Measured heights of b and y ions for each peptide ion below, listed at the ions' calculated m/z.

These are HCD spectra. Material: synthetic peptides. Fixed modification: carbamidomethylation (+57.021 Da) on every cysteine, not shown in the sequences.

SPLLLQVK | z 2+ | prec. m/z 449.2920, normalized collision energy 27
(147.113 38) y1
(185.092 31) b2
(244.166 15) y4^2
(246.181 10) y2
(298.176 30) b3
(374.240 12) y3
(405.776 100) y7^2
(411.260 10) b4
(487.324 62) y4
(600.408 77) y5
(713.492 81) y6

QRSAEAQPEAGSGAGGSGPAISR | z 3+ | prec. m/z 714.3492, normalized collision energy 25
(262.151 17) y2
(386.191 13) b7^2
(436.733 4) y10^2
(465.244 4) y11^2
(499.239 8) b9^2
(534.757 15) b10^2
(537.270 7) y13^2
(543.325 12) y5
(563.268 18) b11^2
(572.279 6) b5
(572.789 8) y14^2
(600.346 20) y6
(606.784 9) b12^2
(635.295 10) b13^2
(643.316 10) b6
(670.813 23) b14^2
(685.837 66) y16^2
(687.378 8) y7
(699.324 10) b15^2
(744.400 21) y8
(771.374 100) b7
(801.421 62) y9
(872.458 18) y10
(929.480 29) y11
(940.448 8) b21^2
(997.470 12) b9
(1016.512 9) y12
(1068.507 10) b10
(1073.533 26) y13
(1144.571 12) y14
(1370.666 7) y16

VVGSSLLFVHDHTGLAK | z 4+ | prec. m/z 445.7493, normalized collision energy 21
(147.113 5) y1
(199.144 49) b2
(343.198 31) b4
(375.533 9) y10^3
(388.255 4) y4
(413.228 14) y11^3
(439.728 24) y8^2
(450.922 4) y12^3
(479.933 22) y13^3
(489.262 30) y9^2
(508.944 12) y14^3
(527.951 92) y15^3
(543.314 7) b6
(560.974 27) y16^3
(562.796 100) y10^2
(619.338 99) y11^2
(675.880 43) y12^2
(719.396 62) y13^2
(762.912 11) y14^2
(791.423 21) y15^2
(878.448 4) y8
(977.516 4) y9

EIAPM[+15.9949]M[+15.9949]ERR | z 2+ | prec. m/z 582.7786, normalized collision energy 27
(175.119 53) y1
(331.220 100) y2
(461.715 33) y7^2
(518.257 93) y8^2
(834.337 37) b7
(990.438 36) b8

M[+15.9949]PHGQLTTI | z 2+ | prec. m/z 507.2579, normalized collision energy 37
(132.102 94) y1
(233.150 100) y2
(245.095 14) b2
(284.121 18) b5^2
(334.197 3) y3
(340.663 3) b6^2
(382.154 17) b3
(391.187 3) b7^2
(433.740 13) y8^2
(439.176 11) b4
(567.234 70) b5
(680.318 35) b6
(781.366 9) b7
(866.473 12) y8

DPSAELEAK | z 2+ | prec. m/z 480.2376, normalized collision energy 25
(147.113 7) y1
(213.087 40) b2
(218.150 32) y2
(300.119 20) b3
(330.682 1) y6^2
(347.193 12) y3
(371.156 6) b4
(374.198 8) y7^2
(422.724 74) y8^2
(460.277 20) y4
(500.199 8) b5
(589.319 46) y5
(613.283 5) b6
(660.356 47) y6
(742.325 9) b7
(747.388 100) y7
(813.362 3) b8
(844.441 3) y8

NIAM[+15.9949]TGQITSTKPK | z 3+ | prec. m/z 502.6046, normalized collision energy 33
(147.113 64) y1
(228.134 44) b2
(244.166 61) y2
(280.674 4) y5^2
(299.171 12) b3
(331.198 5) y6^2
(372.261 13) y3
(387.740 4) y7^2
(446.207 26) b4
(473.308 13) y4
(480.280 4) y9^2
(530.803 11) y10^2
(547.254 8) b5
(560.340 53) y5
(604.321 20) y11^2
(631.824 6) b12^2
(639.840 72) y12^2
(661.388 100) y6
(732.334 14) b7
(774.472 37) y7
(845.419 3) b8
(902.531 10) y8
(959.552 24) y9
(1060.600 34) y10

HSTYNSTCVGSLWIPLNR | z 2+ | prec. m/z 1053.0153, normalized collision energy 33
(175.119 13) y1
(225.098 29) b2
(499.299 100) y4
(603.252 5) b5
(612.383 17) y5
(690.284 4) b6
(798.462 13) y6
(911.546 3) y7
(951.362 3) b8
(1050.431 3) b9
(1055.600 32) y9
(1154.668 12) y10
(1314.699 15) y11
(1415.746 4) y12
(1502.778 8) y13
(1606.732 12) b14
(1616.821 8) y14

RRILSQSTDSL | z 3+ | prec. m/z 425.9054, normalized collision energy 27
(132.102 16) y1
(219.134 8) y2
(377.738 3) b6^2
(421.254 5) b7^2
(471.778 8) b8^2
(529.291 100) b9^2
(572.807 48) b10^2

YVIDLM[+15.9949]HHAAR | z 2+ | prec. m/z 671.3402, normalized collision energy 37
(175.119 40) y1
(246.156 20) y2
(263.139 100) b2
(296.159 22) y5^2
(317.193 49) y3
(369.677 7) y6^2
(376.223 5) b3
(426.219 15) y7^2
(454.252 81) y4
(483.732 18) y8^2
(491.250 16) b4
(540.274 16) y9^2
(589.809 4) y10^2
(591.311 88) y5
(738.346 17) y6
(851.430 16) y7
(966.457 27) y8
(1079.542 22) y9

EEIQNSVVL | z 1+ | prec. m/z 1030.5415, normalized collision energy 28
(231.170 15) y2
(259.092 83) b2
(372.177 56) b3
(500.235 50) b4
(614.278 65) b5
(701.310 100) b6
(800.378 86) b7
(899.447 49) b8